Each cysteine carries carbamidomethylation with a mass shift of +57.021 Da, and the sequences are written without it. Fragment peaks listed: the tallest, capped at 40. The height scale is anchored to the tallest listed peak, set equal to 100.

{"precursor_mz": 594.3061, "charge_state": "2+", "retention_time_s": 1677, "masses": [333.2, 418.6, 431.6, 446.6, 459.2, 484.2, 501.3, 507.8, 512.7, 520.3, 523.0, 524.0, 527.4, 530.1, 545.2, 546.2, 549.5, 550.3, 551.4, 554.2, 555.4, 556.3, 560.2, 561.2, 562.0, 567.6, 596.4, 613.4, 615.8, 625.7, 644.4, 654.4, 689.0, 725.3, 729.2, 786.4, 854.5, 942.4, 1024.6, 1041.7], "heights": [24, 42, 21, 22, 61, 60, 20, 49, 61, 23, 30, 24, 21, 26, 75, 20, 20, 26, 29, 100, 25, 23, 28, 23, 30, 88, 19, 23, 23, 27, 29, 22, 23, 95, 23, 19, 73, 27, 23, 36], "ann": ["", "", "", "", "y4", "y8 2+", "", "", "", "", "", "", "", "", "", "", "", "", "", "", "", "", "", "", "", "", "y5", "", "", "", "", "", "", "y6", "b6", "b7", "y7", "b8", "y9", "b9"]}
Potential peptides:
- YGIEEHGK[+27.9949]VK [90%]
Mods: formylation on K8
Theoretical neutral mass: 1186.5982 Da
Precursor mass error: -0.5 ppm
Explained intensity: 30%
Bond coverage: 9 of 9
Observed mass: 1186.598 Da
Residues whose order the peaks leave open: none

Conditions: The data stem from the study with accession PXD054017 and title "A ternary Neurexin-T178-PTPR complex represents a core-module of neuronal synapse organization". Organisms in this study: Mus musculus and Rattus norvegicus. Recorded for this sample: material: brain membrane fraction; treatment: affinity purification with anti-XKR6; method: Orbitrap Elite, CID top10. Digest: trypsin. Fragment masses are of low resolution, good to about 0.5 m/z.